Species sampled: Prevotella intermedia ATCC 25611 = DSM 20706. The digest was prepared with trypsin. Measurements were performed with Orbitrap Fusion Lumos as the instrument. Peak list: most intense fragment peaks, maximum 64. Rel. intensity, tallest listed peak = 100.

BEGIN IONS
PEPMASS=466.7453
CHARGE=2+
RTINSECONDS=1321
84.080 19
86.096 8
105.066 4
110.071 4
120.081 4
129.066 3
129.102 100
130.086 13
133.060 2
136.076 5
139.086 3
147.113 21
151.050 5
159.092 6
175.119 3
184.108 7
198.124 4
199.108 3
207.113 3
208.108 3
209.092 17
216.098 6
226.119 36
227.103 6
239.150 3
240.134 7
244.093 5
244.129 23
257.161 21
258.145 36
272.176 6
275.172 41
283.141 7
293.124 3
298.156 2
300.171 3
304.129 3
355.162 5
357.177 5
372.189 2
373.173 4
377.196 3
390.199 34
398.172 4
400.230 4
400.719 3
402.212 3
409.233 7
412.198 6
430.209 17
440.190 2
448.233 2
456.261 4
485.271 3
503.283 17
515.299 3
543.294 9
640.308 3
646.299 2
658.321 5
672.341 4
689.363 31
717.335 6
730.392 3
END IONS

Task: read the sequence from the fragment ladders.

Precursor: m/z 466.7453; charge: 2+; neutral mass: 931.476 Da.

y series, reading in from the C-terminus, initial value water plus a proton (19.018):
y1 147.113: +128.095 = K
y2 275.172: +128.059 = Q
y3 390.199: +115.027 = perhaps D
y4 503.283: +113.084 = L/I
y5 689.363: +186.080 = W
End of the y ladder to MH+: 243.12 = a gap (could be D + K, or G + W, or R + S, in either order)

The b ions, taken from the N-terminus, build up from a proton (1.007):
b2 244.129: +243.122 = a gap (could be D + K, or R + S, in either order)
b3 430.209: +186.080 = W
b4 543.294: +113.085 = L/I
b5 658.321: +115.027 = perhaps D
MH+ - H2O - last b ion: 256.15 = a gap (could be K + Q, in either order)

Reading, N- to C-terminus: [243.122]WL[115.027]QK (unresolved stretches are given as masses). Mass does not tell L from I, so L stands for either.

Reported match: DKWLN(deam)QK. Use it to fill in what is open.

243.122 Da is DK, whose residues add up to 243.122.
115.027 Da is N(deam), whose residues add up to 115.027.
The whole peptide comes to 931.476 Da, against 931.476 measured.

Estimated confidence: near certain, 99%
Peak annotations: 84.080 = K-17 immonium; 86.096 = L/I immonium; 129.102 = y1-18; 130.086 = y1-17; 147.113 = y1; 159.092 = W immonium; 216.098 = int(N(deam)Q-28); 226.119 = b2-18; 227.103 = b2-17; 244.093 = int(N(deam)Q); 244.129 = b2; 257.161 = y2-18; 258.145 = y2-17; 272.176 = int(WL-28); 275.172 = y2; 300.171 = int(WL); 357.177 = int(LN(deam)Q); 372.189 = y3-18; 373.173 = y3-17; 390.199 = y3; 400.719 = y6-17^2; 402.212 = a3; 409.233 = y6^2; 412.198 = b3-18; 430.209 = b3; 485.271 = y4-18; 503.283 = y4; 515.299 = a4; 543.294 = b4; 640.308 = b5-18; 658.321 = b5; 672.341 = y5-17; 689.363 = y5